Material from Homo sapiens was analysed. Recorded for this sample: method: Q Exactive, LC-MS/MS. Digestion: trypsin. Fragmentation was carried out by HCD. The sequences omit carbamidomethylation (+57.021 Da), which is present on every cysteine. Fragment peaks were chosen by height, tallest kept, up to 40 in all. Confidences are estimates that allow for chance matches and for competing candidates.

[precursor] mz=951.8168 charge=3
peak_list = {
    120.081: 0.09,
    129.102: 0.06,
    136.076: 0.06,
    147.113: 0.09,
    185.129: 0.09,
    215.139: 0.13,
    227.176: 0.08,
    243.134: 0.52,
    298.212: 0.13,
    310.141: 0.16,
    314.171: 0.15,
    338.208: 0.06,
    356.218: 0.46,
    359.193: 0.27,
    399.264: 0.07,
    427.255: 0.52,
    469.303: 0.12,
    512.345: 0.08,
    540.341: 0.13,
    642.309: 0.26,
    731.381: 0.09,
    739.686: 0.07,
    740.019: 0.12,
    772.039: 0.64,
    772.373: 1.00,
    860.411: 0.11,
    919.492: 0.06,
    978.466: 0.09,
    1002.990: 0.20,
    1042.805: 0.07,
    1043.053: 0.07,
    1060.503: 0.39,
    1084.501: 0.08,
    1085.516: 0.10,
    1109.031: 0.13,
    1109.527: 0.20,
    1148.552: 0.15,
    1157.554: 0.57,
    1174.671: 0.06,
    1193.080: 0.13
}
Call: IEILAPPN[Deamidated]GSVPGDRITFDAFPGEPDK, probability 0.90
PTMs: deamidation on N8
Chemical formula: C129H197N31O42
Calculated monoisotopic mass: 2852.4232 Da
Error: +1.9 ppm
Explained intensity: 65%
Taxon: Homo sapiens
Observed mass: 2852.429 Da
Peak labels: 120.08 F immonium | 129.10 y1-H2O | 147.11 y1 | 185.13 internal LA | 215.14 a2 | 227.18 internal IL | 243.13 b2 | 298.21 internal ILA | 310.14 internal PPN[Deamidated] | 338.21 b3-H2O | 356.22 b3 | 359.19 y3 | 427.26 internal EILA | 469.30 b4 | 512.35 a5 | 540.34 b5 | 642.31 y6 | 860.41 y8 | 1002.99 y19^2 | 1060.50 y20^2 | 1109.03 y21^2 | 1109.53 y21^2 M+1 | 1148.55 y22-H2O^2 | 1157.55 y22^2 | 1193.08 y23^2